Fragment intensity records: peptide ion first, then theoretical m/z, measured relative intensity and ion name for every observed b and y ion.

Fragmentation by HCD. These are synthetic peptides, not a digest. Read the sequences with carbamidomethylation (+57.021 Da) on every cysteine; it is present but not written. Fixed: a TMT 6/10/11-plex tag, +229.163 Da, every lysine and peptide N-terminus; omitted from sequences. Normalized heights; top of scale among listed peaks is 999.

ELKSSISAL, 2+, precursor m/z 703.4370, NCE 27
637.890 ... 999 = b_8²⁺
558.855 ... 789 = b_6²⁺
602.371 ... 729 = b_7²⁺
359.213 ... 150 = b_1
502.313 ... 150 = b_5²⁺
458.797 ... 80 = b_4²⁺
472.297 ... 50 = b_2
290.171 ... 30 = y_3
1047.661 ... 30 = y_8
203.139 ... 20 = y_2
132.102 ... 10 = y_1
829.555 ... 10 = b_3
934.577 ... 10 = y_7

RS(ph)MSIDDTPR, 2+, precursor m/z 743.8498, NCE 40
373.219 ... 999 = y_3
488.246 ... 509 = y_4
175.119 ... 500 = y_1
272.172 ... 370 = y_2
386.271 ... 290 = b_1
934.430 ... 100 = y_8
557.744 ... 40 = b_7²⁺
603.273 ... 40 = y_5
803.389 ... 40 = y_7
500.230 ... 20 = b_6²⁺

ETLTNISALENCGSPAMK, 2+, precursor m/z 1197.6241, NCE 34
675.406 ... 999 = y_4
788.435 ... 719 = b_5
901.519 ... 599 = b_6
376.276 ... 549 = y_1
1493.729 ... 430 = y_12
460.260 ... 360 = b_2
573.345 ... 360 = b_3
674.392 ... 340 = b_4
988.551 ... 320 = b_7
1093.533 ... 320 = y_8
1222.576 ... 310 = y_9
1059.588 ... 270 = b_8
1172.672 ... 270 = b_9
507.316 ... 250 = y_2
819.460 ... 240 = y_6
359.213 ... 230 = b_1
1335.660 ... 220 = y_10
979.490 ... 200 = y_7
1301.715 ... 200 = b_10
1406.697 ... 180 = y_11
762.438 ... 110 = y_5
1415.758 ... 110 = b_11
1606.813 ... 70 = y_13
1821.904 ... 60 = y_15
1719.842 ... 50 = b_14
578.353 ... 40 = y_3
1632.810 ... 40 = b_13

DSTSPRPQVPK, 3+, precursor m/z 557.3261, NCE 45
473.328 ... 999 = y_2
376.276 ... 402 = y_1
620.309 ... 402 = b_4
345.197 ... 218 = b_1
533.277 ... 195 = b_3
663.391 ... 138 = y_10²⁺
432.229 ... 126 = b_2
797.508 ... 126 = y_5
572.397 ... 115 = y_3
437.235 ... 92 = b_6²⁺
549.791 ... 69 = b_8²⁺
717.362 ... 46 = b_5
237.168 ... 34 = y_2²⁺
525.835 ... 34 = y_7²⁺
569.351 ... 23 = y_8²⁺
599.325 ... 23 = b_9²⁺
873.463 ... 23 = b_6
970.516 ... 23 = b_7
399.258 ... 11 = y_5²⁺
485.761 ... 11 = b_7²⁺
619.875 ... 11 = y_9²⁺
700.456 ... 11 = y_4
1098.574 ... 11 = b_8

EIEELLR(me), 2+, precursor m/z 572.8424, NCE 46
189.135 ... 999 = y_1
730.382 ... 649 = b_4
601.339 ... 490 = b_3
359.213 ... 460 = b_1
472.297 ... 240 = b_2
415.303 ... 140 = y_3
544.345 ... 100 = y_4
786.472 ... 100 = y_6
843.466 ... 100 = b_5
302.219 ... 60 = y_2
673.388 ... 50 = y_5

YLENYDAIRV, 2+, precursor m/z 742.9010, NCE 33
458.309 ... 999 = y_4
1027.493 ... 749 = b_6
393.234 ... 420 = b_1
684.361 ... 350 = b_9²⁺
1098.531 ... 310 = b_7
635.360 ... 280 = b_3
749.403 ... 240 = b_4
1092.568 ... 240 = y_9
506.318 ... 210 = b_2
850.442 ... 190 = y_7
979.484 ... 130 = y_8
1211.615 ... 100 = b_8
274.187 ... 70 = y_2
736.399 ... 60 = y_6
912.466 ... 60 = b_5
573.336 ... 50 = y_5

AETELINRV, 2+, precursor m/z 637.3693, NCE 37
660.340 ... 999 = b_4
773.424 ... 879 = b_5
578.830 ... 450 = b_8²⁺
430.250 ... 320 = b_2
614.398 ... 310 = y_5
301.207 ... 300 = b_1
886.508 ... 290 = b_6
844.489 ... 210 = y_7
973.531 ... 150 = y_8
531.298 ... 140 = b_3
1000.551 ... 120 = b_7
388.230 ... 100 = y_3
274.187 ... 80 = y_2
743.441 ... 70 = y_6
501.314 ... 60 = y_4
487.269 ... 20 = y_8²⁺
118.086 ... 10 = y_1

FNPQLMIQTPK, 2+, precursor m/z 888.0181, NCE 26
473.328 ... 999 = y_2
491.282 ... 699 = b_2
1284.755 ... 420 = y_9
1302.708 ... 340 = b_9
574.376 ... 320 = y_3
702.435 ... 300 = y_4
377.239 ... 290 = b_1
946.559 ... 280 = y_6
960.517 ... 280 = b_6
829.477 ... 250 = b_5
1201.660 ... 250 = b_8
1073.602 ... 240 = b_7
376.276 ... 220 = y_1
815.519 ... 210 = y_5
716.393 ... 180 = b_4
1398.798 ... 130 = y_10
1059.643 ... 100 = y_7
642.881 ... 70 = y_9²⁺
588.334 ... 40 = b_3
699.902 ... 30 = y_10²⁺
1187.702 ... 30 = y_8

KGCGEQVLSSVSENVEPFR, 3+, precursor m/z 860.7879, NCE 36
559.805 ... 999 = b_6²⁺
609.339 ... 629 = b_7²⁺
1250.601 ... 350 = y_11
665.881 ... 310 = b_8²⁺
419.240 ... 290 = y_3
495.776 ... 290 = b_5²⁺
977.469 ... 270 = y_8
1363.685 ... 210 = y_12
709.397 ... 160 = b_9²⁺
1163.569 ... 160 = y_10
761.394 ... 120 = y_6
175.119 ... 100 = y_1
1076.537 ... 100 = y_9
1118.603 ... 90 = b_6
990.544 ... 80 = b_5
752.913 ... 70 = b_10²⁺
890.437 ... 70 = y_7
548.283 ... 60 = y_4
967.506 ... 50 = b_14²⁺
1217.671 ... 50 = b_7
1462.754 ... 50 = y_13
647.351 ... 40 = y_5
802.448 ... 40 = b_11²⁺
910.485 ... 40 = b_13²⁺
1203.622 ... 40 = b_18²⁺
402.744 ... 30 = b_3²⁺
431.254 ... 30 = b_4²⁺
587.428 ... 30 = b_1
845.964 ... 30 = b_12²⁺
1081.562 ... 30 = b_16²⁺
294.218 ... 20 = b_1²⁺
1017.041 ... 20 = b_15²⁺
1330.755 ... 20 = b_8
1590.812 ... 20 = y_14
322.728 ... 10 = b_2²⁺

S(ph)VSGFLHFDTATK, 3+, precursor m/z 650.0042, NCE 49
376.276 ... 999 = y_1
477.323 ... 669 = y_2
397.169 ... 420 = b_1
649.408 ... 380 = y_4
548.361 ... 320 = y_3
787.359 ... 310 = b_5
764.435 ... 260 = y_5
640.290 ... 230 = b_4
911.504 ... 130 = y_6
900.443 ... 70 = b_6
583.269 ... 40 = b_3
496.237 ... 30 = b_2